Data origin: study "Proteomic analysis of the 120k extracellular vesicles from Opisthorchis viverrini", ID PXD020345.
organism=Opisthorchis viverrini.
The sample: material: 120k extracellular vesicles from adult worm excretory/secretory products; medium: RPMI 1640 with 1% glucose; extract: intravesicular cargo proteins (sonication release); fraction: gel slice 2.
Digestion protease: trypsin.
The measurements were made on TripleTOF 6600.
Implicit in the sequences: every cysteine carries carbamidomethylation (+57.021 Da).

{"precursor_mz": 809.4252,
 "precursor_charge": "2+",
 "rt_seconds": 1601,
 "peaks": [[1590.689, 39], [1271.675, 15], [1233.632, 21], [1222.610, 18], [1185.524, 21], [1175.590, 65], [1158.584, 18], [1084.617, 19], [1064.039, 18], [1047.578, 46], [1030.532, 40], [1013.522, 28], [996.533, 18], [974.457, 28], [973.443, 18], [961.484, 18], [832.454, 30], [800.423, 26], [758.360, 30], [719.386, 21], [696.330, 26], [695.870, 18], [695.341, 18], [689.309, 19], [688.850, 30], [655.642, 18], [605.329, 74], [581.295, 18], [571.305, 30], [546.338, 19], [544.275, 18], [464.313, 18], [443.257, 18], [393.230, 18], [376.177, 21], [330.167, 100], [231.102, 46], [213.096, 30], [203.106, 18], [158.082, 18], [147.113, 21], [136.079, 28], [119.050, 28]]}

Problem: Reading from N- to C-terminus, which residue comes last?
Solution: K, that is, lysine.

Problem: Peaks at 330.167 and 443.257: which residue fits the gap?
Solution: That is a gap of 113.090, so it matches leucine or isoleucine (L/I) (residue mass 113.084).

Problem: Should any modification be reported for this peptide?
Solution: No modifications to list.

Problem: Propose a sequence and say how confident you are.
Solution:
1. TEVIQNTLNPDFVK, 99%

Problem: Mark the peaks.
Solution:
147.113: y1
605.329: y5
719.386: y6
832.454: y7
1047.578: y9
1175.590: y10
231.102: b2
330.167: b3
443.257: b4
571.305: b5
1013.522: b9
1030.532: y9-NH3
1158.584: y10-NH3
1271.675: y11-NH3
996.533: b9-NH3
203.106: a2
800.423: prec-H2O++